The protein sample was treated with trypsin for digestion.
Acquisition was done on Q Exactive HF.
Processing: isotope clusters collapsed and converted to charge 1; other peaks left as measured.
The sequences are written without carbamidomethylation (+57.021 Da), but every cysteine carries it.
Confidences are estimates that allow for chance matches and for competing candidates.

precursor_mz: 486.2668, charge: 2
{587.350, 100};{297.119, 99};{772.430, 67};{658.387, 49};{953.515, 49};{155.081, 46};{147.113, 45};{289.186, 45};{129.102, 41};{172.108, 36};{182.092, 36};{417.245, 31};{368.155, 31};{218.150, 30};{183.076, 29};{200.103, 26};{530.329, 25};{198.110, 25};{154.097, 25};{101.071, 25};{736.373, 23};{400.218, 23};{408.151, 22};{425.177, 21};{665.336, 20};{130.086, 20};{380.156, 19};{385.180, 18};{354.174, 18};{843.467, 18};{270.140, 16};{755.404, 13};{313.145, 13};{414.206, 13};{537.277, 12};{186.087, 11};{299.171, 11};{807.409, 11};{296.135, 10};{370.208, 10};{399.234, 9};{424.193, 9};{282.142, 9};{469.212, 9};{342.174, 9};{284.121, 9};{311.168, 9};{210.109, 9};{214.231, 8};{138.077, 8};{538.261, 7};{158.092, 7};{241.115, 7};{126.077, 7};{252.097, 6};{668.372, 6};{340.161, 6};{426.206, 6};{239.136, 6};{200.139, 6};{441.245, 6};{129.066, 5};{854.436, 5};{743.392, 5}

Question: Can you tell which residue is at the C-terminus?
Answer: Lysine, i.e. K.

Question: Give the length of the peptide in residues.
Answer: Peptide length = 10 residues.

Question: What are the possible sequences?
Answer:
  QANAGLQAAK	very high, 99%

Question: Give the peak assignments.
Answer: 147.113 = y1; 218.150 = y2; 289.186 = y3; 417.245 = y4; 530.329 = y5; 587.350 = y6; 658.387 = y7; 772.430 = y8; 843.467 = y9; 200.103 = b2; 385.180 = b4; 129.102 = y1-H2O; 130.086 = y1-NH3; 200.139 = y2-H2O; 399.234 = y4-H2O; 400.218 = y4-NH3; 755.404 = y8-NH3; 182.092 = b2-H2O; 183.076 = b2-NH3; 296.135 = b3-H2O; 297.119 = b3-NH3; 368.155 = b4-NH3; 424.193 = b5-H2O; 425.177 = b5-NH3; 537.277 = b6-H2O; 538.261 = b6-NH3; 665.336 = b7-H2O; 736.373 = b8-H2O; 807.409 = b9-H2O; 101.071 = a1; 172.108 = a2; 129.066 = int AG; 158.092 = int AN-CO; 186.087 = int AN; 299.171 = int GLQ; 370.208 = int AGLQ

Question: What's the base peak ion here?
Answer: The ion observed at m/z 587.350 is y6. It represents the last 6 residues (GLQAAK), charge 1+.

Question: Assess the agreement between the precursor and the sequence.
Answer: The theoretical m/z is 486.2671, which gives an error of -0.6 ppm.